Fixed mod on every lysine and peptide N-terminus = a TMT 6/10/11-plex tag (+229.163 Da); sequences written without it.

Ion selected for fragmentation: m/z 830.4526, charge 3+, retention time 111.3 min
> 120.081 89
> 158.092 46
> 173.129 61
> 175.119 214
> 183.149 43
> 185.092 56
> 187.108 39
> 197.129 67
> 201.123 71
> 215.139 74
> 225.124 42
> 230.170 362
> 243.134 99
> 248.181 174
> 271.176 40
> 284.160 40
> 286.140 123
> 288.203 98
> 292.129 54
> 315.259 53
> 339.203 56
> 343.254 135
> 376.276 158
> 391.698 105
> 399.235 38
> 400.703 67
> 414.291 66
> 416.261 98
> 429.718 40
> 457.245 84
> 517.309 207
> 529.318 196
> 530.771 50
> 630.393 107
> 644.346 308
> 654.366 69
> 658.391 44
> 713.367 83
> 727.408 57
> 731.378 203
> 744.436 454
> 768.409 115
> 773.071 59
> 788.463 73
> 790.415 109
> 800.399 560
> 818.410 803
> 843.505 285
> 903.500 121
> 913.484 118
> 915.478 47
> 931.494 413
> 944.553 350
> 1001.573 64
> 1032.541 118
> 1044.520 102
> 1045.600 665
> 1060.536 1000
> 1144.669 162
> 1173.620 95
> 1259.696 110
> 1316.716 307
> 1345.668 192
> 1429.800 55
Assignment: LADDSSLEIGDVTTVNLTQLR (prob. 0.99)
Formula: C103[13C]4H182N27[15N]O39
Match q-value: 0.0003
Fragment annotation:
1060.536: b8
818.410: b6
1045.600: y9
800.399: b6-H2O
744.436: y6
931.494: b7
230.170: whole tag
944.553: y8
644.346: b4
1316.716: y12
843.505: y7
175.119: y1
517.309: y4
731.378: b5
529.318: b3
1345.668: b11
1144.669: y10
343.254: b1
286.140: int IGD
903.500: a7
913.484: b7-H2O
1032.541: a8
1259.696: y11
790.415: a6
630.393: y5
243.134: int LE
416.261: y3
288.203: y2
1173.620: b9
713.367: b5-H2O
215.139: int LT
201.123: int SL
197.129: int LT-H2O
414.291: b2
173.129: int SL-CO
727.408: y6-NH3
1429.800: y13
315.259: a1
158.092: y1-NH3
225.124: int LE-H2O
271.176: y2-NH3
399.235: y3-NH3

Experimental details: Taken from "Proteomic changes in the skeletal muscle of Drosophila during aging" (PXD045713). The sample derives from Drosophila melanogaster. Recorded for this sample: run type: fraction series; strain: w1118; material: thorax (skeletal muscle), male; mixed conditions: age 1 week and 8 weeks; fraction: 13. The enzyme used for digestion was trypsin. Acquisition details: instrument Orbitrap Fusion, fragmentation HCD.